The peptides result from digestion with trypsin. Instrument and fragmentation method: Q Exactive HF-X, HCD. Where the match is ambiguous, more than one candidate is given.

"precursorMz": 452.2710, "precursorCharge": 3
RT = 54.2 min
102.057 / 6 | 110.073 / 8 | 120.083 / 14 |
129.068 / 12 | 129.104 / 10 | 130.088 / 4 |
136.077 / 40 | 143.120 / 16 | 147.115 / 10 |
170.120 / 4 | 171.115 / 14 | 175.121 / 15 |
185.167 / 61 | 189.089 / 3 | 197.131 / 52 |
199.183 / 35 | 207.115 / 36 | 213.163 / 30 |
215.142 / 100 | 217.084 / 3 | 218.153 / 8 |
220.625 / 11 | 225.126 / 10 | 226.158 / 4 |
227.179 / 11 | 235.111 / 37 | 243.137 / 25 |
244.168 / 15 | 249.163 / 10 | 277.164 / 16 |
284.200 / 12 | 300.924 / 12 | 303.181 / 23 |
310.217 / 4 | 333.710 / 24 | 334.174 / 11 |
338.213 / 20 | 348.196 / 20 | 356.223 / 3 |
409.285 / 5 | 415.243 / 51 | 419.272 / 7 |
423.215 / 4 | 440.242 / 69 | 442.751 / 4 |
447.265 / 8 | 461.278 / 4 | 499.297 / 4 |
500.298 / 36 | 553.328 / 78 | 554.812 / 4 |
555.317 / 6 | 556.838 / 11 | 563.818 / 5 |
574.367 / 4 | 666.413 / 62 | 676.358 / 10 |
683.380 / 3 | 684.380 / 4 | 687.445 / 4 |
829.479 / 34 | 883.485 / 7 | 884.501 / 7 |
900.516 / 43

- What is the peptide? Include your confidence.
  - EILVAYLIHQR, 0.99

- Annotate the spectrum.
  102.06 → a1
110.07 → imm. H
136.08 → imm. Y
143.12 → internal VA-CO
171.12 → internal VA
175.12 → y1
185.17 → internal LV-CO
199.18 → internal IL-CO
207.12 → internal AY-CO
213.16 → internal LV
215.14 → a2
220.63 → y3²⁺
225.13 → b2-H2O
227.18 → internal IL
235.11 → internal AY
243.14 → b2
284.20 → internal LVA
303.18 → y2
333.71 → y5²⁺
338.21 → b3-H2O
348.20 → internal AYL
356.22 → b3
415.24 → y6²⁺
423.22 → y3-NH3
440.24 → y3
447.27 → internal LVAY
461.28 → internal AYLI
500.30 → y8²⁺
553.33 → y4
556.84 → y9²⁺
666.41 → y5
829.48 → y6
883.49 → y7-NH3
900.52 → y7